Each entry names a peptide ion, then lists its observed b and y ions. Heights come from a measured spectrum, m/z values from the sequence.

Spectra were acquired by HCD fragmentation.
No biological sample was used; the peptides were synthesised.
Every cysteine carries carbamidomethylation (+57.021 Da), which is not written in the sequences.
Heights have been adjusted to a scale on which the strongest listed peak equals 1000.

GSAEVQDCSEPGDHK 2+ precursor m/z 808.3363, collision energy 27
- 145.061, 20 = b_2
- 147.113, 40 = y_1
- 216.098, 70 = b_3
- 284.172, 270 = y_2
- 345.140, 400 = b_4
- 399.199, 80 = y_3
- 444.209, 290 = b_5
- 456.220, 30 = y_4
- 465.193, 10 = y_8^2+
- 553.273, 1000 = y_5
- 572.267, 90 = b_6
- 586.735, 90 = y_10^2+
- 636.270, 270 = y_11^2+
- 682.315, 80 = y_6
- 687.294, 100 = b_7
- 700.791, 130 = y_12^2+
- 735.284, 10 = b_14^2+
- 736.310, 170 = y_13^2+
- 769.348, 150 = y_7
- 779.826, 30 = y_14^2+
- 847.325, 40 = b_8
- 929.378, 270 = y_8
- 934.357, 30 = b_9
- 1044.405, 510 = y_9
- 1063.400, 160 = b_10
- 1172.464, 560 = y_10
- 1271.532, 250 = y_11
- 1332.501, 50 = b_13
- 1400.575, 30 = y_12
- 1469.560, 30 = b_14

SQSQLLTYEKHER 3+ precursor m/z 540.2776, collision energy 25
- 216.098, 250 = b_2
- 303.130, 20 = b_3
- 441.220, 20 = y_3
- 481.738, 30 = y_7^2+
- 538.280, 70 = y_8^2+
- 569.315, 10 = y_4
- 594.822, 90 = y_9^2+
- 658.852, 100 = y_10^2+
- 698.358, 10 = y_5
- 702.367, 1000 = y_11^2+
- 861.421, 10 = y_6
- 962.469, 20 = y_7
- 1075.553, 10 = y_8

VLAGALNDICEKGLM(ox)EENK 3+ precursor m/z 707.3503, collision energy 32
- 147.113, 100 = y_1
- 213.160, 1000 = b_2
- 261.156, 280 = y_2
- 284.197, 120 = b_3
- 341.218, 30 = b_4
- 390.198, 80 = y_3
- 412.255, 30 = b_5
- 482.742, 30 = y_8^2+
- 519.241, 90 = y_4
- 627.279, 40 = y_10^2+
- 666.276, 90 = y_5
- 683.821, 40 = y_11^2+
- 741.334, 130 = y_12^2+
- 779.360, 30 = y_6
- 798.356, 310 = y_13^2+
- 836.382, 280 = y_7
- 854.898, 250 = y_14^2+
- 890.416, 120 = y_15^2+
- 918.927, 440 = y_16^2+
- 954.445, 770 = y_17^2+
- 964.477, 120 = y_8
- 1010.988, 110 = y_18^2+
- 1093.519, 40 = y_9
- 1253.550, 160 = y_10
- 1366.634, 40 = y_11

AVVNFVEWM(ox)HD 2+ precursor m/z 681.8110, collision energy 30
- 134.045, 140 = y_1
- 171.113, 1000 = b_2
- 270.181, 300 = b_3
- 271.104, 420 = y_2
- 384.224, 90 = b_4
- 418.139, 320 = y_3
- 531.293, 170 = b_5
- 604.218, 450 = y_4
- 733.261, 680 = y_5
- 832.329, 710 = y_6
- 979.398, 530 = y_7
- 1093.441, 440 = y_8
- 1192.509, 290 = y_9

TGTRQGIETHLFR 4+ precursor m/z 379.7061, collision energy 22
- 159.076, 30 = b_2
- 286.669, 40 = y_4^2+
- 322.187, 40 = y_2
- 337.193, 80 = y_5^2+
- 401.714, 40 = y_6^2+
- 419.567, 20 = y_10^3+
- 435.271, 80 = y_3
- 447.902, 10 = b_12^3+
- 453.249, 320 = y_11^3+
- 458.256, 10 = y_7^2+
- 472.257, 1000 = y_12^3+
- 486.767, 40 = y_8^2+
- 572.330, 30 = y_4
- 673.378, 20 = y_5
- 802.421, 10 = y_6

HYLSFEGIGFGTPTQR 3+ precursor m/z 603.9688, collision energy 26
- 175.119, 40 = y_1
- 251.143, 170 = y_4^2+
- 301.130, 70 = b_2
- 301.666, 40 = y_5^2+
- 303.178, 20 = y_2
- 389.182, 100 = b_6^2+
- 403.711, 40 = y_7^2+
- 404.225, 20 = y_3
- 414.214, 60 = b_3
- 417.693, 160 = b_7^2+
- 432.222, 40 = y_8^2+
- 474.235, 90 = b_8^2+
- 501.278, 700 = y_4
- 502.745, 130 = b_9^2+
- 576.280, 30 = b_10^2+
- 602.326, 200 = y_5
- 604.790, 40 = b_11^2+
- 648.314, 110 = b_5
- 655.314, 30 = b_12^2+
- 659.347, 860 = y_6
- 777.357, 150 = b_6
- 806.416, 290 = y_7
- 834.378, 1000 = b_7
- 863.437, 700 = y_8
- 947.462, 280 = b_8
- 1004.484, 540 = b_9
- 1033.542, 30 = y_10
- 1151.552, 30 = b_10
- 1208.573, 30 = b_11
- 1309.621, 20 = b_12

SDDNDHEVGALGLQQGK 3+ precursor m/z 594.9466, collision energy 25
- 147.113, 10 = y_1
- 203.066, 90 = b_2
- 204.134, 50 = y_2
- 287.171, 40 = y_5^2+
- 315.682, 60 = y_6^2+
- 318.093, 20 = b_3
- 332.193, 70 = y_3
- 372.224, 220 = y_7^2+
- 407.136, 30 = b_7^2+
- 407.743, 20 = y_8^2+
- 436.253, 20 = y_9^2+
- 456.670, 30 = b_8^2+
- 460.251, 160 = y_4
- 485.181, 40 = b_9^2+
- 520.699, 150 = b_10^2+
- 573.336, 160 = y_5
- 577.241, 70 = b_11^2+
- 605.752, 50 = b_12^2+
- 618.838, 10 = y_12^2+
- 630.357, 1000 = y_6
- 662.294, 10 = b_13^2+
- 676.352, 20 = y_13^2+
- 684.222, 10 = b_6
- 733.373, 30 = y_14^2+
- 743.441, 170 = y_7
- 790.887, 210 = y_15^2+
- 813.265, 60 = b_7
- 814.478, 30 = y_8
- 848.400, 50 = y_16^2+
- 871.500, 90 = y_9
- 912.333, 60 = b_8
- 969.354, 70 = b_9
- 1040.392, 390 = b_10
- 1153.476, 30 = b_11
- 1210.497, 40 = b_12

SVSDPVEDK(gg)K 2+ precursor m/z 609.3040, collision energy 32
- 147.113, 70 = y_1
- 187.108, 610 = b_2
- 274.140, 80 = b_3
- 389.167, 60 = b_4
- 389.251, 150 = y_2
- 415.224, 550 = y_6^2+
- 472.738, 50 = y_7^2+
- 504.278, 140 = y_3
- 516.254, 40 = y_8^2+
- 633.320, 260 = y_4
- 732.389, 130 = y_5
- 829.441, 1000 = y_6
- 944.468, 150 = y_7
- 1031.500, 540 = y_8